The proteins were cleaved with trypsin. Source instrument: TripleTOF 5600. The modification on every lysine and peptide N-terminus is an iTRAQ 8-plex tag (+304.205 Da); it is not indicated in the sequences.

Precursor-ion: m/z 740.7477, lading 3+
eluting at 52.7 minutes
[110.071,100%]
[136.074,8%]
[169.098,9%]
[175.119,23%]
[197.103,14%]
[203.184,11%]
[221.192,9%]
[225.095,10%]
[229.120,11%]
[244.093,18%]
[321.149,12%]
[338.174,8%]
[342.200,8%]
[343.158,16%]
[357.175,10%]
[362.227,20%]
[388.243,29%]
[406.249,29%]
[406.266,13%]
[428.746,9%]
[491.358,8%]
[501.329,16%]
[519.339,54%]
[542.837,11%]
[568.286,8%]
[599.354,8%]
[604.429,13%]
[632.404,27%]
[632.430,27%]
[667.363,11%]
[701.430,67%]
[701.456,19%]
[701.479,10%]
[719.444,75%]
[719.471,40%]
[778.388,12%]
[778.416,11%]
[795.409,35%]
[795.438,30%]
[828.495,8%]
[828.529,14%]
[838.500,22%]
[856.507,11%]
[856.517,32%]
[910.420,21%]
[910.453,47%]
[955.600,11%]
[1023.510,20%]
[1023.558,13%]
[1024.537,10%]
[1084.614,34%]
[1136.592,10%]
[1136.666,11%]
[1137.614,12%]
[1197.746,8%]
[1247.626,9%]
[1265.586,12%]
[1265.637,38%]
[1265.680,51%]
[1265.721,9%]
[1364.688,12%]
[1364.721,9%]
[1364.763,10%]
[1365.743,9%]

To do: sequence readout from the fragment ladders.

With a charge of 3+, the precursor at m/z 740.7477 amounts to 2219.221 Da as a neutral molecule.

y series, read from the C-terminus, starting from water plus a proton (19.018):
y1 175.119: +156.101 = R
y2 338.174: +163.055 = Y
y4 568.286: +230.112 = a gap consistent with M + V
y5 667.363: +99.077 = V
y6 795.409: +128.046 = Q
y7 910.453: +115.044 = D
y ion 1364.721: +454.268 = a stretch of undetermined residues
How far from the last y ion to MH+? 855.51 = a stretch of undetermined residues

We read the b series from the N-terminus, starting from a proton (1.007):
b1 406.266: +405.259 = T with the terminal +304.21
b2 519.339: +113.073 = L/I
b3 632.430: +113.091 = L/I
b4 719.471: +87.041 = S
b5 856.517: +137.046 = H
b6 955.600: +99.083 = V
b8 1197.746: +242.146 = a gap consistent with E + L/I

Between the cleavages of b 1197.746 and y 910.453, by the precursor mass: 113.04 = L/I

These steps get as far as TLLSHV{242.146}LDQV{230.112}YR, leaving the gaps open. Read L as L or I.

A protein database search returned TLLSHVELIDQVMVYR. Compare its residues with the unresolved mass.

242.146 Da is EL, whose residues add up to 242.127.
230.112 Da is MV, whose residues add up to 230.109.
The whole peptide comes to 2219.229 Da, against 2219.221 measured.

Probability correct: 99%
Fragment assignments: {"immonium H": 110.071, "immonium Y": 136.074, "y1": 175.119, "int. SH-CO": 197.103, "int. SH": 225.095, "int. VE": 229.120, "int. DQ": 244.093, "y2-NH3": 321.149, "y2": 338.174, "int. VEL": 342.200, "int. DQV": 343.158, "int. IDQ": 357.175, "b1": 406.266, "a2": 491.358, "b2-H2O": 501.329, "b2": 519.339, "b7^2": 542.837, "y4": 568.286, "b8^2": 599.354, "a3": 604.429, "b3": 632.430, "y5": 667.363, "b4-H2O": 701.456, "b4": 719.471, "y6-NH3": 778.388, "y6": 795.409, "a5": 828.529, "b5-H2O": 838.500, "b5": 856.517, "y7": 910.453, "b6": 955.600, "y8": 1023.510, "b15^2": 1023.558, "b7": 1084.614, "y9": 1136.592, "y9 M+1": 1137.614, "b8": 1197.746, "y10-H2O": 1247.626, "y10": 1265.637, "y11": 1364.721, "y11 M+1": 1365.743}